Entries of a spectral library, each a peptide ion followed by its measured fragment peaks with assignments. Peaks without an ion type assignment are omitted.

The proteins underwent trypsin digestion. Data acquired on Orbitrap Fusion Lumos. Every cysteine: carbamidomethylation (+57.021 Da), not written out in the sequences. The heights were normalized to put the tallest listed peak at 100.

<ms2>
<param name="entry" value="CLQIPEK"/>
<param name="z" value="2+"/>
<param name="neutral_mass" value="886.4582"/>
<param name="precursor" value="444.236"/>
<mz_array>101.071 102.055 129.102 130.086 133.043 147.112 199.108 214.155 227.102 242.148 246.126 258.146 274.121 276.155 355.195 373.207 384.169 385.154 402.179 486.290 497.250 596.339 597.324 614.349 727.436</mz_array>
<intensity_array>7 2 11 11 19 19 7 5 19 5 70 8 12 10 5 100 4 4 23 13 4 5 14 10 6</intensity_array>
<ann>"imm. Q" "imm. E" "y_1-H2O+" "y_1-NH3+" "a_1+" "y_1+" "internal PE-CO" "internal LQ-CO" "internal PE" "internal LQ" "a_2+" "y_2-H2O+" "b_2+" "y_2+" "y_3-H2O+" "y_3+" "b_3-H2O+" "b_3-NH3+" "b_3+" "y_4+" "b_4-H2O+" "y_5-H2O+" "y_5-NH3+" "y_5+" "y_6+"</ann>
</ms2>
Posterior probability: 0.99

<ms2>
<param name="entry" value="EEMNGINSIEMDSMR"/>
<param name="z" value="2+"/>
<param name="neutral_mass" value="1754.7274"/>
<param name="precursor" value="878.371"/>
<mz_array>102.055 104.053 172.071 175.119 231.097 241.082 246.090 259.092 285.155 303.111 306.159 372.123 390.135 393.191 508.217 543.185 544.174 561.195 622.231 639.258 768.300 881.385 950.401 968.414 1064.453 1065.434 1082.458 1195.546 1235.541 1252.563 1366.601 1480.631 1497.637</mz_array>
<intensity_array>4 14 7 14 16 10 9 28 5 11 4 7 2 39 11 20 6 4 3 27 43 24 4 44 5 24 100 15 4 35 23 3 4</intensity_array>
<ann>"a_1+" "imm. M" "internal NG" "y_1+" "a_2+" "b_2-H2O+" "internal MN" "b_2+" "internal NGI" "internal MNG" "y_2+" "b_3-H2O+" "b_3+" "y_3+" "y_4+" "b_5-H2O+" "b_5-NH3+" "b_5+" "y_5-NH3+" "y_5+" "y_6+" "y_7+" "y_8-H2O+" "y_8+" "y_9-H2O+" "y_9-NH3+" "y_9+" "y_10+" "y_11-NH3+" "y_11+" "y_12+" "y_13-NH3+" "y_13+"</ann>
</ms2>
Posterior probability: 0.99